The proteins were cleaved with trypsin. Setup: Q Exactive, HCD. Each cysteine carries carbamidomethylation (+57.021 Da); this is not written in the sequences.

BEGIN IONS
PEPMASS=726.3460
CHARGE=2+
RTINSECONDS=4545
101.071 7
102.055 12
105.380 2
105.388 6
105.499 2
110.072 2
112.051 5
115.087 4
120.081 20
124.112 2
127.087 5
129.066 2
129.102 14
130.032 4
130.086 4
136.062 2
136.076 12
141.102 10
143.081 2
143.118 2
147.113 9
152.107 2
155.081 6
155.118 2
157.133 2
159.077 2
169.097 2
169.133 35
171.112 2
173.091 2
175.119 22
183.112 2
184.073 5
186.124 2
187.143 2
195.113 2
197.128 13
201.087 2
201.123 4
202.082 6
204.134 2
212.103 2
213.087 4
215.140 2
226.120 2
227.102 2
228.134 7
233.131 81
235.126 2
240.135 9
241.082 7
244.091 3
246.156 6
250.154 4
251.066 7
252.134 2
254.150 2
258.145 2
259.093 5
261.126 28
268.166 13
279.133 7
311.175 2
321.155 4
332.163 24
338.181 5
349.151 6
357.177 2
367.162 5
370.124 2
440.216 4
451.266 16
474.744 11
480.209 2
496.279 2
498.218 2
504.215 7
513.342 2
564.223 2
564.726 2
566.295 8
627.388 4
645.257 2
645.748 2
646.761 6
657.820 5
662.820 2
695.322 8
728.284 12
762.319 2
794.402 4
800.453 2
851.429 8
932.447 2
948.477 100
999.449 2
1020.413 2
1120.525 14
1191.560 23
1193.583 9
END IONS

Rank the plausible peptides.
M(+15.99)IAGDPGVEDIYR (99%)

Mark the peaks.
{"y1": 175.119, "y2": 338.181, "y3": 451.266, "y4": 566.295, "y6": 794.402, "y7": 851.429, "y8": 948.477, "y8^2+": 474.744, "y10": 1120.525, "y11": 1191.560, "b2": 261.126, "b3": 332.163, "b5": 504.215, "y2-NH3": 321.155, "b2-CH4SO": 197.128, "b3-CH4SO": 268.166, "b5-CH4SO": 440.216, "a2": 233.131, "int AG-CO": 101.071, "int PG-CO": 127.087, "int AG": 129.066, "int PG": 155.081, "int DP": 213.087, "int AGD": 244.091, "int PGV": 254.150, "int IAGD": 357.177, "int PGVED": 498.218, "E immonium": 102.055, "Y immonium": 136.076}

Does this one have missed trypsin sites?
None present.

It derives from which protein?
Formamidase (D9Q98_002141, A0A9D4TVT2), residues 88 to 100.